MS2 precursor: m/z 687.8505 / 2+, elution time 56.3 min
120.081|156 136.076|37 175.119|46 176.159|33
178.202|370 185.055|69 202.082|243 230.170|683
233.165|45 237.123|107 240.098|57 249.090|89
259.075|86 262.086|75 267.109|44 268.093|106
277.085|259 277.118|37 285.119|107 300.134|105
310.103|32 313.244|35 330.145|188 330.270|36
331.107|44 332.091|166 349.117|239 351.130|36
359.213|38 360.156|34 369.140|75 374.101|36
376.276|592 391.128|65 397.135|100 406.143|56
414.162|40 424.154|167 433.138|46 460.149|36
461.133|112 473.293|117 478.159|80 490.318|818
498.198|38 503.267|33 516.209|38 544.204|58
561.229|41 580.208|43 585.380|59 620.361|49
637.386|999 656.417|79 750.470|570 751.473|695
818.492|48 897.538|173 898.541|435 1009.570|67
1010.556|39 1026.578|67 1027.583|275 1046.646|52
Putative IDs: {"SNM(+15.99)EFLFNK(+229.16)": 0.99}
Modifications: oxidation on M3 and a TMT 6/10/11-plex tag on K9
Precursor mass error: +0.9 ppm
Bonds covered: 7 of 8
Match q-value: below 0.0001
Precursor neutral mass: 1373.686 Da
Order not fixed by the main ion series: S1-N2
Peaks accounted for:
120.081|156[imm F] 136.076|37[?] 175.119|46[?] 176.159|33[?]
178.202|370[?] 185.055|69[b2-NH3] 202.082|243[b2] 230.170|683[cleaved tag]
233.165|45[?] 237.123|107[?] 240.098|57[?] 249.090|89[internal M(+15.99)E-CO]
259.075|86[internal M(+15.99)E-H2O] 262.086|75[internal NM(+15.99)] 267.109|44[?] 268.093|106[?]
277.085|259[internal M(+15.99)E] 277.118|37[internal EF] 285.119|107[b3-CH4SO] 300.134|105[?]
310.103|32[?] 313.244|35[?] 330.145|188[?] 330.270|36[?]
331.107|44[b3-H2O] 332.091|166[b3-NH3] 349.117|239[b3] 351.130|36[?]
359.213|38[?] 360.156|34[?] 369.140|75[?] 374.101|36[?]
376.276|592[y1] 391.128|65[internal NM(+15.99)E] 397.135|100[?] 406.143|56[internal M(+15.99)EF-H2O]
414.162|40[b4-CH4SO] 424.154|167[internal M(+15.99)EF] 433.138|46[?] 460.149|36[b4-H2O]
461.133|112[b4-NH3] 473.293|117[y2-NH3] 478.159|80[b4] 490.318|818[y2]
498.198|38[?] 503.267|33[?] 516.209|38[?] 544.204|58[?]
561.229|41[b5-CH4SO] 580.208|43[?] 585.380|59[?] 620.361|49[y3-NH3]
637.386|999[y3] 656.417|79[?] 750.470|570[y4] 751.473|695[?]
818.492|48[?] 897.538|173[y5] 898.541|435[?] 1009.570|67[?]
1010.556|39[?] 1026.578|67[y6] 1027.583|275[?] 1046.646|52[?]

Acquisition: The sample originates from Mus musculus. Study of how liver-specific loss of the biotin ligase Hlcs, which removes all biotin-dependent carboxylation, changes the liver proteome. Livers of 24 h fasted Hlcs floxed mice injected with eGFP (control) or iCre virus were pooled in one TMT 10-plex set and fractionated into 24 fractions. Conditions of this sample: run type: fraction series; material: liver; genotype: Hlcs floxed; time: 24 h fasted; tmt mix: eGFP-injected control and iCre-injected Hlcs liver knockout; fraction: 14. For digestion, trypsin was used. Precursors were fragmented using HCD; instrument: Orbitrap Fusion Lumos.